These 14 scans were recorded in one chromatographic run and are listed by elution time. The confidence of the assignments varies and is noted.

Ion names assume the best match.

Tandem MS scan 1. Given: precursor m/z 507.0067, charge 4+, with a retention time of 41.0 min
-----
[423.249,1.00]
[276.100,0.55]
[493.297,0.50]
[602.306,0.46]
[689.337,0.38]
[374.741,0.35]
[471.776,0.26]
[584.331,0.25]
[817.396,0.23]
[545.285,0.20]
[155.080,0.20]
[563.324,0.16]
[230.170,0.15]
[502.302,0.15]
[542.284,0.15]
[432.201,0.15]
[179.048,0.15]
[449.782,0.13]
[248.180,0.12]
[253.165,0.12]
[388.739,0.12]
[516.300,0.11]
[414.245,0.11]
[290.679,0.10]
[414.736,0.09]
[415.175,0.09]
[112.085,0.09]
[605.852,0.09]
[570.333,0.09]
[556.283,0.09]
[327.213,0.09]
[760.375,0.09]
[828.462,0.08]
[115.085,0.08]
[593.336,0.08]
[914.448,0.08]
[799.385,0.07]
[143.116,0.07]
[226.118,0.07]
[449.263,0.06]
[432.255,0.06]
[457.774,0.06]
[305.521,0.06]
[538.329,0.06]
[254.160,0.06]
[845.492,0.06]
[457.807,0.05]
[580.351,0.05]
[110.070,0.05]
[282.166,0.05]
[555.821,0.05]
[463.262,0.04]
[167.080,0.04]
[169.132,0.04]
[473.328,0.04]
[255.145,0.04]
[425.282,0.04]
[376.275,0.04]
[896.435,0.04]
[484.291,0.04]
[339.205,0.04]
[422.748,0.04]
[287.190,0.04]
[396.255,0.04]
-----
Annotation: 110.070 immonium H; 112.085 immonium R-NH3; 155.080 int PG; 179.048 y1; 226.118 int APG; 230.170 intact tag; 254.160 int RP; 276.100 y2; 282.166 b3-NH3^2; 287.190 b1; 290.679 b3^2; 327.213 int GLR; 339.205 b4^2; 388.739 b5^2; 396.255 a2; 414.245 int SGLR; 415.175 y3-NH3; 423.249 b6-H3PO4^2; 432.201 y3; 471.776 b7-H3PO4^2; 545.285 y4; 555.821 b9-H3PO4^2; 556.283 b8^2; 563.324 b3-NH3; 580.351 b3; 584.331 b10-H3PO4^2; 602.306 y5; 689.337 y6; 760.375 y7; 799.385 y8-H2O; 817.396 y8; 845.492 b6-H3PO4; 896.435 y9-H2O; 914.448 y9
Suggested sequence: (+229.16)-GHRPVS(+79.97)PAPGASGLRPC(+57.02) [99%]

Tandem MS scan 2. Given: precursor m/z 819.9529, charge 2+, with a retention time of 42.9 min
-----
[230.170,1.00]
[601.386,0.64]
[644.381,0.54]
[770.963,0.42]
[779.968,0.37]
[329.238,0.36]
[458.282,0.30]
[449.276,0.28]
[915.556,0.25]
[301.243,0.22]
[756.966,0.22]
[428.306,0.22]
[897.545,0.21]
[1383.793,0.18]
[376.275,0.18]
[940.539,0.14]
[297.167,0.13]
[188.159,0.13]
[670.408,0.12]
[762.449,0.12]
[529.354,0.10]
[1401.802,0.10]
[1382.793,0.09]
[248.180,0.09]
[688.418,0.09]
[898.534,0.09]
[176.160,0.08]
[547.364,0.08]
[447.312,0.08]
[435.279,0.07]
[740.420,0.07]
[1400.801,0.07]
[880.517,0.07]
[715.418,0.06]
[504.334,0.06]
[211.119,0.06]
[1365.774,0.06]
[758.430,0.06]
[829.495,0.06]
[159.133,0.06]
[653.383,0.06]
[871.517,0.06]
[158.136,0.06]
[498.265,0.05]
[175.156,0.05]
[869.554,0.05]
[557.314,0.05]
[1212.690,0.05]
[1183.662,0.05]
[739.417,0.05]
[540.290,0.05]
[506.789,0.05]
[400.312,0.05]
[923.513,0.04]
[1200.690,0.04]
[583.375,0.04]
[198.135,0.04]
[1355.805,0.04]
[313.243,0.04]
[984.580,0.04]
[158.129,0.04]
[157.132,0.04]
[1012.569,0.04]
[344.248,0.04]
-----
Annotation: 230.170 intact tag; 301.243 a1; 329.238 b1; 376.275 y1; 400.312 a2; 428.306 b2; 447.312 y2; 449.276 y7-H2O^2; 458.282 y7^2; 504.334 y3; 506.789 y8-H2O^2; 557.314 y9-H3PO4^2; 583.375 y4-H2O; 601.386 y4; 670.408 y5-H2O; 688.418 y5; 770.963 precursor-H3PO4^2; 897.545 y7-H2O; 898.534 y7-NH3; 915.556 y7; 940.539 b7-H3PO4; 1012.569 y8-H2O; 1212.690 y10-H3PO4
Suggested sequence: (+229.16)-VVT(+79.97)N(+0.98)ARSPGAK(+229.16) [90%]

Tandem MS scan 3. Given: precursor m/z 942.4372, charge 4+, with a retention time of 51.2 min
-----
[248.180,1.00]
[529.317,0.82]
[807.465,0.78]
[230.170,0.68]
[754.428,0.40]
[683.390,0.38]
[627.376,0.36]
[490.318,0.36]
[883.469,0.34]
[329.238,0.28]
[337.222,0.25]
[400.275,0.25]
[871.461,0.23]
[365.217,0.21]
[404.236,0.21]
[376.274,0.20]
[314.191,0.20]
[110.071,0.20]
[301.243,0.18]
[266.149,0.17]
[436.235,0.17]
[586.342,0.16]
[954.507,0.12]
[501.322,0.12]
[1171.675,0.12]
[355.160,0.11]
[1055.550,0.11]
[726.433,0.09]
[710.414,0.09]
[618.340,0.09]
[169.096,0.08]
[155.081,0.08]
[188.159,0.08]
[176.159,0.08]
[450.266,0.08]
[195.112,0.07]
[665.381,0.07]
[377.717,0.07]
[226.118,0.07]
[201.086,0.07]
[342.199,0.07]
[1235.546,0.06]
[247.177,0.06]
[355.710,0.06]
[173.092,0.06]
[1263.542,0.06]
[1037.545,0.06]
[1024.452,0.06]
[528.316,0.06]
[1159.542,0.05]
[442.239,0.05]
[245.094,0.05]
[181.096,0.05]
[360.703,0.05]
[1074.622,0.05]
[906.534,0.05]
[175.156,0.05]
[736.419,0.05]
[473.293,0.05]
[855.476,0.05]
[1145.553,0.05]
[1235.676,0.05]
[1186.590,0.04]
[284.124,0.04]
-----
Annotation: no assignments
Suggested sequence: not identified

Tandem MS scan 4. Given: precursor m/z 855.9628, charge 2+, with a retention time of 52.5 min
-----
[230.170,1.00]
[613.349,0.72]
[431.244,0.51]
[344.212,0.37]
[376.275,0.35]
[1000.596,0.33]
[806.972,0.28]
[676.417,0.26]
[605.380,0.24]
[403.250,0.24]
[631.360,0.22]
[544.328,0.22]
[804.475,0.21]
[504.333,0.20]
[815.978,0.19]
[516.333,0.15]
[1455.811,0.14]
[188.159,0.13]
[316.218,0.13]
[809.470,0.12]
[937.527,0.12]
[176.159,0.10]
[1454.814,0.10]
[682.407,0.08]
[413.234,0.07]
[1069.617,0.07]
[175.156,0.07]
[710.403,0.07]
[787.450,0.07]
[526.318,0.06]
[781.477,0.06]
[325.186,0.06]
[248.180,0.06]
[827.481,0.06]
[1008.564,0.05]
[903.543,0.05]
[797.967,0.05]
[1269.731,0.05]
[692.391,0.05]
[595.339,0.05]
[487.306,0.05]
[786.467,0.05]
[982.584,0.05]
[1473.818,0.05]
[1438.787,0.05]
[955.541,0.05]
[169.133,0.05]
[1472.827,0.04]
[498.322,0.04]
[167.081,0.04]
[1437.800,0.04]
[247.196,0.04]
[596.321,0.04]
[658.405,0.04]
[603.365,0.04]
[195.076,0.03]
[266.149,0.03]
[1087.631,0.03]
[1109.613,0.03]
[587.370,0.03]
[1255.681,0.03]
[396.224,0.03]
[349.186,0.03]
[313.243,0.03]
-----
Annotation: 230.170 intact tag; 316.218 a1; 325.186 int PVQ; 344.212 b1; 376.275 y1; 396.224 int PVQA; 403.250 a2; 413.234 b2-H2O; 431.244 b2; 487.306 y2-NH3; 504.333 y2; 516.333 a3; 526.318 b3-H2O; 544.328 b3; 587.370 y3-H2O; 605.380 y3; 613.349 b4-H3PO4; 658.405 y4-H2O; 676.417 y4; 710.403 b5-H3PO4; 786.467 y5-H2O; 787.450 y5-NH3; 804.475 y5; 806.972 precursor-H3PO4^2; 809.470 b6-H3PO4; 903.543 y6; 937.527 b7-H3PO4; 982.584 y7-H2O; 1000.596 y7; 1008.564 b8-H3PO4; 1069.617 y8-H3PO4; 1109.613 b9-H3PO4; 1269.731 y10-H3PO4
Suggested sequence: (+229.16)-NSLS(+79.97)PVQATQK(+229.16) [99%]

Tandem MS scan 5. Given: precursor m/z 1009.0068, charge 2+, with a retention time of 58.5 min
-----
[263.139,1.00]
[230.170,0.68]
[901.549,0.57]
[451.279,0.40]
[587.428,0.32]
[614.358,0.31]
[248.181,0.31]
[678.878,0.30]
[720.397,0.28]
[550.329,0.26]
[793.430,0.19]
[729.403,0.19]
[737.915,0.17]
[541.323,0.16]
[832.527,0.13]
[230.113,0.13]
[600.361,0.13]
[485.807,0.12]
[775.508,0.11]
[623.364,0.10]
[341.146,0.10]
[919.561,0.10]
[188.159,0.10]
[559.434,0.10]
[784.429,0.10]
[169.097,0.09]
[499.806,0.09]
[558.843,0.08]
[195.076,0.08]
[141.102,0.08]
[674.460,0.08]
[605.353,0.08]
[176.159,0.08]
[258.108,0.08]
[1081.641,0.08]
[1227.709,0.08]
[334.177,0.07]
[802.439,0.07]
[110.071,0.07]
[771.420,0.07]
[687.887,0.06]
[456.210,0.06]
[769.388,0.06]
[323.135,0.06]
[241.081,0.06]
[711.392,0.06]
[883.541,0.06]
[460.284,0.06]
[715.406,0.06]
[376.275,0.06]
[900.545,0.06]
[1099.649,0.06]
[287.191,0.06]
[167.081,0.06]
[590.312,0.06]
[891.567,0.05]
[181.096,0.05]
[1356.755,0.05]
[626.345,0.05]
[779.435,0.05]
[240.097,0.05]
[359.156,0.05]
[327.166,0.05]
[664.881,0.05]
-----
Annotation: 141.102 int AP-CO; 169.097 int AP; 230.113 int TQ; 230.170 intact tag; 240.097 int QE-H2O; 258.108 int QE; 263.139 y2; 327.166 int PTQ; 334.177 y3; 341.146 int TQE-H2O; 359.156 int TQE; 456.210 int PTQE; 550.329 b7-H3PO4^2; 559.434 a1; 587.428 b1; 590.312 b7-H2O^2; 614.358 b8-H3PO4^2; 674.460 b2; 678.878 b9-H3PO4^2; 729.403 b10-H3PO4^2; 769.388 b10-H2O^2; 775.508 b3; 793.430 b11-H3PO4^2; 832.527 b4; 901.549 b5-H3PO4; 1099.649 b7-H3PO4; 1227.709 b8-H3PO4; 1356.755 b9-H3PO4
Suggested sequence: (+229.16)-K(+229.16)STGS(+79.97)PTQETQAPF [85%] or (+229.16)-K(+229.16)STGSPT(+79.97)QETQAPF [10%]
Same sequence; the site is what is uncertain.

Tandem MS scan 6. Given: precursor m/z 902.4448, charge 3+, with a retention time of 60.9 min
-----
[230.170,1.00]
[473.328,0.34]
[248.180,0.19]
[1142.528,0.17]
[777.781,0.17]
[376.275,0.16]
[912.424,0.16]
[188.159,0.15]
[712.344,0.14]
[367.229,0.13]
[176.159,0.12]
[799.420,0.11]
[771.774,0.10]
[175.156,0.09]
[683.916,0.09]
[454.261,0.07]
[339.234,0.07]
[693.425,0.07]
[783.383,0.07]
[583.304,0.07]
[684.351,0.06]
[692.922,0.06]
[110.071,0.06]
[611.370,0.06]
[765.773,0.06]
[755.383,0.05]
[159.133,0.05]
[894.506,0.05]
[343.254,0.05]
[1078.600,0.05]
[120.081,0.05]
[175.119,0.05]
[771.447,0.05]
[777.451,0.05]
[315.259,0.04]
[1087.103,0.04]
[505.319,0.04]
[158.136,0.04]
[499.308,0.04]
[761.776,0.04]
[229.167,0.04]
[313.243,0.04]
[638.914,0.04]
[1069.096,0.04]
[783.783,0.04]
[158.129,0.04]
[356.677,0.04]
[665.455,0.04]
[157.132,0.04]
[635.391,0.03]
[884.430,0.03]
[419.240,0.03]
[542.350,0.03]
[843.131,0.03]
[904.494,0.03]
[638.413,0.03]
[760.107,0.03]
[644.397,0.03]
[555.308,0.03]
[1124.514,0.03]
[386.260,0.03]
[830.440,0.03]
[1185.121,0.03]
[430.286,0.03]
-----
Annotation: 110.071 immonium H; 120.081 immonium F; 230.170 intact tag; 339.234 a1; 356.677 b4^2; 367.229 b1; 376.275 y1; 454.261 b2; 473.328 y2; 542.350 y3-H3PO4; 555.308 a3; 583.304 b3; 635.391 y7-H3PO4^2; 665.455 int PPLK(+229.16); 683.916 y8-H3PO4^2; 684.351 a4; 712.344 b4; 755.383 a5; 783.383 b5; 884.430 a6; 912.424 b6; 1142.528 b8-H3PO4
Suggested sequence: (+229.16)-HSEEAEFT(+79.97)PPLK(+229.16)C(+57.02)S(+79.97)PK(+229.16) with an M+1 precursor [99%]

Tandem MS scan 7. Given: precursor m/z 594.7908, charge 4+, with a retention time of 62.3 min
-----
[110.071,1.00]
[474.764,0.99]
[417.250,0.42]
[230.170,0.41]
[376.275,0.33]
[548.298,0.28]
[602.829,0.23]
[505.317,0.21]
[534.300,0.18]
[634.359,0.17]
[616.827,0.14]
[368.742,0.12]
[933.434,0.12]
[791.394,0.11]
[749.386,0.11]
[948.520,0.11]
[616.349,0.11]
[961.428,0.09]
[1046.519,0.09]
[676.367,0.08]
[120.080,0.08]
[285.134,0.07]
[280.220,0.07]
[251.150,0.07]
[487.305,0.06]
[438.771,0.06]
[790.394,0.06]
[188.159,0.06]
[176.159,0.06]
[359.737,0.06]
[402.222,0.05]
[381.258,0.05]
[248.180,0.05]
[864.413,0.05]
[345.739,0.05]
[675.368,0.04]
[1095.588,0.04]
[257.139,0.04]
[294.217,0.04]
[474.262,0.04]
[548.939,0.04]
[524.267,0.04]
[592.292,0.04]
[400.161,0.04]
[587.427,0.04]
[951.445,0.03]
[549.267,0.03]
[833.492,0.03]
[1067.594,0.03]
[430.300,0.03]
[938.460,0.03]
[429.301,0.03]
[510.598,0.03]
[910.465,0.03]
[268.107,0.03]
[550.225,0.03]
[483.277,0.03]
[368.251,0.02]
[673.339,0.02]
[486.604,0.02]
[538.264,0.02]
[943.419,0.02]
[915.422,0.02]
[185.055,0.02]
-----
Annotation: 110.071 immonium H; 120.080 immonium F; 230.170 intact tag; 251.150 int HI; 257.139 int FH-CO; 285.134 int FH; 294.217 b1^2; 359.737 b2^2; 376.275 y1; 400.161 int DFH; 417.250 b3^2; 474.764 b4^2; 487.305 y2-H2O; 505.317 y2; 548.298 b5^2; 587.427 b1; 592.292 y8-H3PO4^2; 616.349 y3-H2O; 616.827 b6^2; 634.359 y3; 749.386 y4; 833.492 b3; 864.413 y5; 933.434 y6-H3PO4; 948.520 b4; 1046.519 y7-H3PO4; 1067.594 a5; 1095.588 b5
Suggested sequence: (+229.16)-K(+229.16)MN(+0.98)DFHIS(+79.97)DDEEK(+229.16) [90%]

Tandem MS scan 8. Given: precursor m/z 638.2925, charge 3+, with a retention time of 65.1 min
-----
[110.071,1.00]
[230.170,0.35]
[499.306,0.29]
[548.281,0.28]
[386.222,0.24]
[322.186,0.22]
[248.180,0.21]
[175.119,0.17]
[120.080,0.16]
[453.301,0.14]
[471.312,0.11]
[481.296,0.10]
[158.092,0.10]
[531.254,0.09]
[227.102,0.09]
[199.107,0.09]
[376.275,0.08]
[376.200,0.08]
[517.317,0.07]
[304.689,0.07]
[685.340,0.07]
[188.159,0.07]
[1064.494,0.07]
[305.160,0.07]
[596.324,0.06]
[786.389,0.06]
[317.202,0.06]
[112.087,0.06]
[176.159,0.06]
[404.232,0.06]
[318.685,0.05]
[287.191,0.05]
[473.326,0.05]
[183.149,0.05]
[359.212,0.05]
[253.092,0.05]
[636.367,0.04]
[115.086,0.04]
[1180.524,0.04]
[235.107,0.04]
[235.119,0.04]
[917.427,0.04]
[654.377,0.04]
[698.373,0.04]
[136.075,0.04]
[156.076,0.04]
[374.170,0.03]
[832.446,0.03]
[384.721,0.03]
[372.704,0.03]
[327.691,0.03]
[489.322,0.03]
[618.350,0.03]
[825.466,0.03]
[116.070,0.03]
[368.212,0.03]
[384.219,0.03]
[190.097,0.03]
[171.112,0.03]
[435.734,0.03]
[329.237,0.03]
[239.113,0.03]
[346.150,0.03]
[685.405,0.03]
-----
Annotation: 110.071 immonium H; 112.087 immonium R-NH3; 120.080 immonium F; 158.092 y1-NH3; 175.119 y1; 199.107 int PE-CO; 227.102 int PE; 230.170 intact tag; 235.119 int HP; 239.113 int TH; 305.160 y2-NH3; 317.202 b1; 318.685 b4-H3PO4^2; 322.186 y2; 374.170 int PEF; 386.222 b2-H3PO4; 499.306 b3-H3PO4; 531.254 y4-NH3; 548.281 y4; 636.367 b4-H3PO4; 685.340 y5; 786.389 y6; 917.427 y7; 1064.494 y8
Suggested sequence: (+229.16)-SS(+79.97)IHNFMTHPEFR with an M+1 precursor [90%]

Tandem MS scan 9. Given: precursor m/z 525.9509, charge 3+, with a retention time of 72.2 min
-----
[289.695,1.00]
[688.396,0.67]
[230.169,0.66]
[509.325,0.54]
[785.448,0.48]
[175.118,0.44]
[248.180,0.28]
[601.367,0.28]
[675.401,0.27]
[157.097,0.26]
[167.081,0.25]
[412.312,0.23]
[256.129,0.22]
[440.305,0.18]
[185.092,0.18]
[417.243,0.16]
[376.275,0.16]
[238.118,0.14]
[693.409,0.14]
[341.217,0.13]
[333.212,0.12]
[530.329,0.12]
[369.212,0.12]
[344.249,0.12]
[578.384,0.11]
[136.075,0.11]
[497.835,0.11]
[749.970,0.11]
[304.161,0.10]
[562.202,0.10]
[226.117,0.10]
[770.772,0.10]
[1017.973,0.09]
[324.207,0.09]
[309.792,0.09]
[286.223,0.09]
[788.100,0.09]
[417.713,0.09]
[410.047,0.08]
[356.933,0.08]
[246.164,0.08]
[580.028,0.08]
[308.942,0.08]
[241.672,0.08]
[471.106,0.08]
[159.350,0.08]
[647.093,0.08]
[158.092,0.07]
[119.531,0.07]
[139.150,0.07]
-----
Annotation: 158.092 y1-NH3; 175.118 y1; 230.169 intact tag; 238.118 int PSA-H2O; 256.129 int PSA; 304.161 y2; 369.212 int PSAI; 412.312 a2; 417.243 y3; 440.305 b2; 509.325 b3-H3PO4; 530.329 y4; 601.367 y5; 688.396 y6; 693.409 b5-H3PO4; 785.448 y7
Suggested sequence: (+229.16)-PIS(+79.97)PSPSAILER [95%]

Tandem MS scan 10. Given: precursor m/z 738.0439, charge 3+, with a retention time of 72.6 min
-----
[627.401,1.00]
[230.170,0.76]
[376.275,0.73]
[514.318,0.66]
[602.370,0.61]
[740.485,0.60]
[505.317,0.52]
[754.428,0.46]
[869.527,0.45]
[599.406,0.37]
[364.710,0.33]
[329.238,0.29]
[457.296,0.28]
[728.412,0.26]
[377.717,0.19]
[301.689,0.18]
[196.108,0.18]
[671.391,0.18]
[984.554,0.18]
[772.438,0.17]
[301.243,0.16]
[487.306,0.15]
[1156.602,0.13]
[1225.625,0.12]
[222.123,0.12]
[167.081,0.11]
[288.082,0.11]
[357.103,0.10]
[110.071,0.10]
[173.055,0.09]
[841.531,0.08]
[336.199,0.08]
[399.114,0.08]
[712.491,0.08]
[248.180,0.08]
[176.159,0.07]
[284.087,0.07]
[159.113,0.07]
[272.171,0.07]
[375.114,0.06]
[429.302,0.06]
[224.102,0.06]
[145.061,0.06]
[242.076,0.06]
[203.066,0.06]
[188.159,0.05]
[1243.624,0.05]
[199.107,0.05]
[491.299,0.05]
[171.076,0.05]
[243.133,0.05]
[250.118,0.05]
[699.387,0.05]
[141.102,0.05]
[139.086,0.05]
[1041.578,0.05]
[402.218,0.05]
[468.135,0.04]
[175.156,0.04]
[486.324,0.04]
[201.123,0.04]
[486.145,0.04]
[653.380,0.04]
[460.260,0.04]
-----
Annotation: 145.061 int N(+0.98)G-CO; 173.055 int N(+0.98)G; 201.123 int VT; 230.170 intact tag; 243.133 int LE; 288.082 int N(+0.98)GD; 301.243 a1; 301.689 y3^2; 329.238 b1; 336.199 y4-H2O^2; 376.275 y1; 429.302 a2; 457.296 b2; 486.324 a3; 487.306 y2-H2O; 505.317 y2; 514.318 b3; 599.406 a4; 602.370 y3; 627.401 b4; 671.391 y4-H2O; 712.491 a5; 740.485 b5; 772.438 y5-H2O; 841.531 a6; 869.527 b6; 984.554 b7; 1041.578 b8; 1156.602 b9; 1225.625 b10-H3PO4
Suggested sequence: (+229.16)-VQGLLEN(+0.98)GDS(+79.97)VTSPEK(+229.16) [90%]

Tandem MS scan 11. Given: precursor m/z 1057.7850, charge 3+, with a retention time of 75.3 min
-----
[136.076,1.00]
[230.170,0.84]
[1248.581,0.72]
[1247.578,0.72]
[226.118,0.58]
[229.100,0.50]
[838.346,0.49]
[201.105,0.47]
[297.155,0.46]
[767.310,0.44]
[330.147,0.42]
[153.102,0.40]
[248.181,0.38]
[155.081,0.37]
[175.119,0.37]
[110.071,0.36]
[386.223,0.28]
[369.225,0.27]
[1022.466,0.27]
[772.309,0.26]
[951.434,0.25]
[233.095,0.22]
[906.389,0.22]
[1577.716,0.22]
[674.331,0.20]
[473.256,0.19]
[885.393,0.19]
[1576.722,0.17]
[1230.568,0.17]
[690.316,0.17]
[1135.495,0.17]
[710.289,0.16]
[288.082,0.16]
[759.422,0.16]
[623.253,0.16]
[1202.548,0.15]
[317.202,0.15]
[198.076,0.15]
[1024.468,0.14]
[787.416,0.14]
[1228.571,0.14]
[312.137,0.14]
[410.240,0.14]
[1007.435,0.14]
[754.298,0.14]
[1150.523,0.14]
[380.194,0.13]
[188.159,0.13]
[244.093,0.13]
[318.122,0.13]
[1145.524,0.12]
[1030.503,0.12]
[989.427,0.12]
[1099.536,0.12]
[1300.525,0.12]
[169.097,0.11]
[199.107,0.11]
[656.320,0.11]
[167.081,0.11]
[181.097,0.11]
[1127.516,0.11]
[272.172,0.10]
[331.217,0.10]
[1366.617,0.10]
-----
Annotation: 136.076 immonium Y; 155.081 int PG; 175.119 y1; 181.097 int TP-H2O; 199.107 int TP; 201.105 int MP-CO; 226.118 int PGA; 229.100 int MP; 230.170 intact tag; 233.095 int MT; 244.093 int GAD; 288.082 int DDG; 297.155 int PGAA; 312.137 int PMT-H2O; 317.202 b1; 318.122 y2-NH3; 330.147 int PMT; 386.223 b2-H3PO4; 410.240 int PGAAL; 473.256 b3-H3PO4; 623.253 y6; 674.331 b5-H3PO4; 710.289 y7; 754.298 b5-H2O; 767.310 y8; 772.309 b5; 787.416 b6-H3PO4; 838.346 y9; 885.393 b6; 951.434 y10; 1022.466 y11; 1030.503 b9-H3PO4; 1145.524 b10-H3PO4; 1150.523 y13; 1202.548 b11-H3PO4; 1247.578 y14; 1248.581 y14+i; 1300.525 b11; 1576.722 y17; 1577.716 y17+i
Suggested sequence: (+229.16)-SS(+79.97)SSNLGADDGYMPMTPGAALAGSGSGSC(+57.02)R with an M+1 precursor [60%] or (+229.16)-SSS(+79.97)SNLGADDGYMPMTPGAALAGSGSGSC(+57.02)R with an M+1 precursor [30%]
Same sequence; the site is what is uncertain.

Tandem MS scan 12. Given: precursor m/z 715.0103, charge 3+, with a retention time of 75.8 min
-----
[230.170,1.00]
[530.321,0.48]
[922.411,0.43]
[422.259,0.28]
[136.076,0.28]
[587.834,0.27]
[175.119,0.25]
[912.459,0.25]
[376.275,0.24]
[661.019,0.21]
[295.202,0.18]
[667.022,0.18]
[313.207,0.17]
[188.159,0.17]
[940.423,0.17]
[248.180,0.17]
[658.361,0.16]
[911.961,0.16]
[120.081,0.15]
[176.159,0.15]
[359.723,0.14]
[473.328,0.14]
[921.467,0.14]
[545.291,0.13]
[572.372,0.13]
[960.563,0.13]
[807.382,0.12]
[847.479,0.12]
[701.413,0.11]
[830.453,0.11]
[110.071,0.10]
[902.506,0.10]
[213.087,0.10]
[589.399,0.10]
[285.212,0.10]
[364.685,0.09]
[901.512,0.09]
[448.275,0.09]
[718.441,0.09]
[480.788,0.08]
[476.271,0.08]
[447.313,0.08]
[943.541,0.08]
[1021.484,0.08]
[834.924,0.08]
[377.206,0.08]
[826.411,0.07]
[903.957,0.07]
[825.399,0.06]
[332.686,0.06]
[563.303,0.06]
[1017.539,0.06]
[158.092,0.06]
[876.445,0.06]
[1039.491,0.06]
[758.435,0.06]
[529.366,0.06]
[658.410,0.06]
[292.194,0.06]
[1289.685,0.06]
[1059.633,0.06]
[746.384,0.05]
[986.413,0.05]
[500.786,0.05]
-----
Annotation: 120.081 immonium F; 136.076 immonium Y; 158.092 y1-NH3; 175.119 y1; 230.170 intact tag; 295.202 y3^2; 359.723 y4^2; 377.206 b1; 476.271 b2-CH4SO; 480.788 y6^2; 530.321 y7^2; 572.372 y3-NH3; 587.834 y8^2; 589.399 y3; 701.413 y4-NH3; 718.441 y4; 830.453 y5-NH3; 834.924 y12-H3PO4^2; 847.479 y5; 943.541 y6-NH3; 960.563 y6; 986.413 b6-H3PO4; 1059.633 y7; 1289.685 y9
Suggested sequence: (+229.16)-M(+15.99)YS(+79.97)FDDVLEEGK(+229.16)R [98%]

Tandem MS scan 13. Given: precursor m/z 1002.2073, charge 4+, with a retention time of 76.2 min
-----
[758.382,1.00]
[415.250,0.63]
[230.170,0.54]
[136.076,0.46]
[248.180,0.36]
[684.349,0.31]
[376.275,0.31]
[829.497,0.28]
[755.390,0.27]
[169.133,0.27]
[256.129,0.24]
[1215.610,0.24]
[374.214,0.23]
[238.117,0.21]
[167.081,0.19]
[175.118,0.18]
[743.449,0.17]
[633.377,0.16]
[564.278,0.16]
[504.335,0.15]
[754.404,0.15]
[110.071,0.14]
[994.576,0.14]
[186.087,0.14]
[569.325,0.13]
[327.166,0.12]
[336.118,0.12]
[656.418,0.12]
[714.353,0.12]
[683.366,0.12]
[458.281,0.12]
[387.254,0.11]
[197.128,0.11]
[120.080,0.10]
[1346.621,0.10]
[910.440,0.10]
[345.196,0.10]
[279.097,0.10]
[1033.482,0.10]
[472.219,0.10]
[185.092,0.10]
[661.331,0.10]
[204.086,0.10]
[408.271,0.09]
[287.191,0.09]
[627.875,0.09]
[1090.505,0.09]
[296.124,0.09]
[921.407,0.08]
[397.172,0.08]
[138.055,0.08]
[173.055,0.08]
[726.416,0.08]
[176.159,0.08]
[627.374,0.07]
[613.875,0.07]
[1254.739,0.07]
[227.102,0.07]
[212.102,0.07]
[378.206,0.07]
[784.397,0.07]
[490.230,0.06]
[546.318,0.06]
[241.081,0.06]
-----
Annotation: 136.076 immonium Y; 175.118 y1; 186.087 int GAG; 230.170 intact tag; 238.117 int PSA-H2O; 256.129 int PSA; 287.191 b1; 327.166 int PSAA; 387.254 a2; 415.250 b2; 490.230 int PSAAY; 564.278 y4; 569.325 b4; 661.331 y5; 683.366 b5; 754.404 b6; 758.382 y6
Suggested sequence: (+229.16)-GQPGNAY(+79.97)DGAGQPSAAYLSMSQGAVANANSTPPPYER with an M+2 precursor [25%] or (+229.16)-GQPGN(+0.98)AY(+79.97)DGAGQPSAAYLSMSQGAVANANSTPPPYER with an M+1 precursor [15%] or (+229.16)-GQPGNAYDGAGQPSAAYLSMSQGAVANANST(+79.97)PPPYER with an M+2 precursor [10%] or (+229.16)-GQPGNAY(+79.97)DGAGQPSAAYLSMSQGAVAN(+0.98)ANSTPPPYER with an M+1 precursor [5%] or anything else [45%]

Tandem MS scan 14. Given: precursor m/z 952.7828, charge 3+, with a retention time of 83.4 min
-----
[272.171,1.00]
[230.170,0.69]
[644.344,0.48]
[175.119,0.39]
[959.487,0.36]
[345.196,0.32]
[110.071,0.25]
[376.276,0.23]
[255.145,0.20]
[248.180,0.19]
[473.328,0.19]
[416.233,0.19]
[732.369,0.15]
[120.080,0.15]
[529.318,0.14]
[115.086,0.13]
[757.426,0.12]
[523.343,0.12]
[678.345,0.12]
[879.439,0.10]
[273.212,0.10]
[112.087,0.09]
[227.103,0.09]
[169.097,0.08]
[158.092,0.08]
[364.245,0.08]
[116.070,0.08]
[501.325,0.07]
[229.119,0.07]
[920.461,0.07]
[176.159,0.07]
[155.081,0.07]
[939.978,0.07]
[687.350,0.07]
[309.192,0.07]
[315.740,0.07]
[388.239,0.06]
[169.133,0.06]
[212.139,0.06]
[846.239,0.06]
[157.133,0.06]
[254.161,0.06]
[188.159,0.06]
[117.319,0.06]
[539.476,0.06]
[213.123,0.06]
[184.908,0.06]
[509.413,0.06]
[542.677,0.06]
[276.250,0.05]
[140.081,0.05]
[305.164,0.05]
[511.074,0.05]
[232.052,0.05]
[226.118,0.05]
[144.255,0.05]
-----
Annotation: 112.087 immonium R-NH3; 120.080 immonium F; 158.092 y1-NH3; 175.119 y1; 227.103 int EP; 229.119 int LD; 230.170 intact tag; 254.161 y2-H2O; 255.145 y2-NH3; 272.171 y2; 345.196 b1; 388.239 a2; 416.233 b2; 501.325 a3; 529.318 b3; 644.344 b4; 678.345 y12-H3PO4^2; 732.369 y6; 757.426 b5; 879.439 y7; 939.978 b16-H3PO4^2; 959.487 b7
Suggested sequence: (+229.16)-DALDLSDINSEPPRGS(+79.97)FPSFEPR with an M+1 precursor [50%] or (+229.16)-DALDLSDINS(+79.97)EPPRGSFPSFEPR with an M+1 precursor [40%]
Same sequence; the site is what is uncertain.

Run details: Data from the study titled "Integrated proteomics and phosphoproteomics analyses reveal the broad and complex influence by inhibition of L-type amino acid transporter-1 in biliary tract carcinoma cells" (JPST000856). This sample is of Homo sapiens origin. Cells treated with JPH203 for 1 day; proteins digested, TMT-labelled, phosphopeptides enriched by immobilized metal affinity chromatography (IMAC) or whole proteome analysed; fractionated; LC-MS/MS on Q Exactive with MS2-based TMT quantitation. Conditions of this sample: strain: KKU-213; material: biliary tract cancer cells; extract: IMAC phosphopeptide enrichment. The proteins underwent trypsin digestion. The mass spectrometer was Q Exactive.